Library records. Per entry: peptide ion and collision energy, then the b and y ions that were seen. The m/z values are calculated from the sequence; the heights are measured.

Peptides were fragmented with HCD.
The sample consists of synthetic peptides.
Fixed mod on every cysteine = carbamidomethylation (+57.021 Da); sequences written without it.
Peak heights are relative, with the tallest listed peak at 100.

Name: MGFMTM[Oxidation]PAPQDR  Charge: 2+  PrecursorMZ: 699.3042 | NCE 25
175.12, Intensität 7 (y1)
290.15, Intensität 4 (y2)
336.14, Intensität 24 (b3)
466.22, Intensität 4 (y8 2+)
467.18, Intensität 4 (b4)
515.26, Intensität 28 (y4)
531.74, Intensität 4 (y9 2+)
568.23, Intensität 3 (b5)
586.29, Intensität 3 (y5)
605.27, Intensität 9 (y10 2+)
683.35, Intensität 100 (y6)
715.26, Intensität 20 (b6)
830.38, Intensität 22 (y7)
883.35, Intensität 5 (b8)
931.43, Intensität 29 (y8)
1062.47, Intensität 10 (y9)

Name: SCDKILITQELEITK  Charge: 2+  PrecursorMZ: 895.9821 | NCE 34
147.11, Intensität 100 (y1)
248.07, Intensität 37 (b2)
248.16, Intensität 54 (y2)
361.24, Intensität 29 (y3)
363.10, Intensität 51 (b3)
490.29, Intensität 30 (y4)
491.19, Intensität 30 (b4)
604.28, Intensität 96 (b5)
717.36, Intensität 57 (b6)
830.44, Intensität 30 (b7)
961.52, Intensität 42 (y8)
1074.60, Intensität 36 (y9)
1187.69, Intensität 79 (y10)

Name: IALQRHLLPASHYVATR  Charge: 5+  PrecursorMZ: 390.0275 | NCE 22
175.12, Intensität 2 (y1)
185.13, Intensität 3 (b2)
240.48, Intensität 1 (b6 3+)
276.17, Intensität 2 (y2)
278.18, Intensität 4 (b7 3+)
305.17, Intensität 2 (y5 2+)
315.87, Intensität 5 (b8 3+)
334.51, Intensität 25 (y9 3+)
347.20, Intensität 8 (y3)
360.22, Intensität 36 (b6 2+)
373.70, Intensität 6 (y6 2+)
416.76, Intensität 40 (b7 2+)
417.22, Intensität 7 (y7 2+)
446.27, Intensität 10 (y4)
446.60, Intensität 2 (b12 3+)
452.74, Intensität 11 (y8 2+)
473.30, Intensität 7 (b8 2+)
501.26, Intensität 100 (y9 2+)
533.98, Intensität 1 (b14 3+)
550.31, Intensität 2 (y14 3+)
557.80, Intensität 3 (y10 2+)
582.37, Intensität 1 (b5)
609.34, Intensität 10 (y5)
719.43, Intensität 12 (b6)
746.39, Intensität 2 (y6)
832.52, Intensität 1 (b7)
833.43, Intensität 3 (y7)
904.46, Intensität 1 (y8)

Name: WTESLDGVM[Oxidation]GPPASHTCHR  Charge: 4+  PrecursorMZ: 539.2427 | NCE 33
175.12, Intensität 30 (y1)
287.13, Intensität 3 (y4 2+)
288.13, Intensität 5 (b2)
312.18, Intensität 4 (y2)
354.83, Intensität 10 (y9 3+)
355.66, Intensität 3 (y5 2+)
399.18, Intensität 13 (y6 2+)
417.18, Intensität 4 (b3)
422.85, Intensität 9 (y11 3+)
434.70, Intensität 9 (y7 2+)
472.21, Intensität 3 (y3)
483.22, Intensität 48 (y8 2+)
504.21, Intensität 4 (b4)
531.75, Intensität 100 (y9 2+)
560.26, Intensität 75 (y10 2+)
573.26, Intensität 23 (y4)
617.29, Intensität 3 (b5)
633.78, Intensität 66 (y11 2+)
710.32, Intensität 15 (y5)
711.82, Intensität 4 (y13 2+)
789.34, Intensität 11 (b7)
797.35, Intensität 29 (y6)
868.38, Intensität 17 (y7)
869.39, Intensität 9 (y16 2+)
888.41, Intensität 4 (b8)
965.44, Intensität 52 (y8)
1062.49, Intensität 8 (y9)
1119.51, Intensität 4 (y10)

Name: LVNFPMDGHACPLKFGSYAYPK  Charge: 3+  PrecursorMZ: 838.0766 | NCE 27
147.11, Intensität 7 (y1)
213.16, Intensität 20 (b2)
244.17, Intensität 36 (y2)
327.20, Intensität 43 (b3)
407.23, Intensität 6 (y3)
474.27, Intensität 9 (b4)
751.38, Intensität 6 (y13 2+)
785.38, Intensität 5 (y7)
817.39, Intensität 11 (b7)
848.42, Intensität 15 (y15 2+)
932.45, Intensität 16 (y8)
971.45, Intensität 7 (y17 2+)
1011.47, Intensität 9 (b9)
1019.98, Intensität 100 (y18 2+)
1093.51, Intensität 19 (y19 2+)
1150.54, Intensität 24 (y20 2+)
1200.07, Intensität 8 (y21 2+)

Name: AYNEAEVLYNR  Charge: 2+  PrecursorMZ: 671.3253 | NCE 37
175.12, Intensität 49 (y1)
235.11, Intensität 52 (b2)
289.16, Intensität 27 (y2)
349.15, Intensität 22 (b3)
452.23, Intensität 61 (y3)
478.19, Intensität 10 (b4)
497.25, Intensität 1 (y8 2+)
549.23, Intensität 2 (b5)
565.31, Intensität 81 (y4)
664.38, Intensität 89 (y5)
678.27, Intensität 2 (b6)
793.42, Intensität 82 (y6)
864.46, Intensität 100 (y7)
993.50, Intensität 35 (y8)
1107.54, Intensität 47 (y9)
1270.61, Intensität 1 (y10)